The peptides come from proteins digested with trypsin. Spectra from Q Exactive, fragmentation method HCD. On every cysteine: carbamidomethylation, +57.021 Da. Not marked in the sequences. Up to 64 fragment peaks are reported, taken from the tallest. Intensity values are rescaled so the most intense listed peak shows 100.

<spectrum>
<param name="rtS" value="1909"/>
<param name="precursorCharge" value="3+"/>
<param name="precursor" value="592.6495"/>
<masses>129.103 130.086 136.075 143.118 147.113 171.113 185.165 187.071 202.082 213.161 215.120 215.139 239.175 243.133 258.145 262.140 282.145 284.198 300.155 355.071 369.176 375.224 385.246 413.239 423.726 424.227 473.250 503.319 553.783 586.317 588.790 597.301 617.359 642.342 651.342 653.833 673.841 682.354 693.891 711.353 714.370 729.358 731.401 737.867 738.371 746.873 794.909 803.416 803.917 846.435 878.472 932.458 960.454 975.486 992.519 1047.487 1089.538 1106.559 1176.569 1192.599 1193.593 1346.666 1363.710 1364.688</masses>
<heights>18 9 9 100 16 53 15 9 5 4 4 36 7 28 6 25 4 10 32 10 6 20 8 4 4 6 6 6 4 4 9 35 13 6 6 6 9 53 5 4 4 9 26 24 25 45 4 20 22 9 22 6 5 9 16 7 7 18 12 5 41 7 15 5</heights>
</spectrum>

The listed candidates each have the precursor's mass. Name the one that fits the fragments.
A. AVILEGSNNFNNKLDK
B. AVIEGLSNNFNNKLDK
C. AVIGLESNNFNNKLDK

Which one? B, AVIEGLSNNFNNKLDK.

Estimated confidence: confident, 99%
Ions assigned: [(129.103, "y1-H2O"), (130.086, "y1-NH3"), (143.118, "a2"), (147.113, "y1"), (171.113, "b2"), (185.165, "internal VI-CO"), (187.071, "internal EG"), (202.082, "internal SN"), (213.161, "internal VI"), (215.139, "internal IE-CO"), (243.133, "internal IE"), (258.145, "internal GLS"), (262.140, "y2"), (282.145, "internal IEG-H2O"), (284.198, "b3"), (300.155, "internal IEG"), (375.224, "y3"), (385.246, "a4"), (413.239, "b4"), (503.319, "y4"), (553.783, "y9^2"), (588.790, "y10-NH3^2"), (597.301, "y10^2"), (617.359, "y5"), (673.841, "y12-NH3^2"), (682.354, "y12^2"), (714.370, "y6-NH3"), (731.401, "y6"), (737.867, "y13-H2O^2"), (738.371, "y13-H2O^2 13C"), (746.873, "y13^2"), (794.909, "y14-NH3^2"), (803.416, "y14^2"), (803.917, "y14^2 13C"), (878.472, "y7"), (975.486, "y8-NH3"), (992.519, "y8"), (1089.538, "y9-NH3"), (1106.559, "y9"), (1176.569, "y10-NH3"), (1193.593, "y10"), (1346.666, "y12-NH3"), (1363.710, "y12")]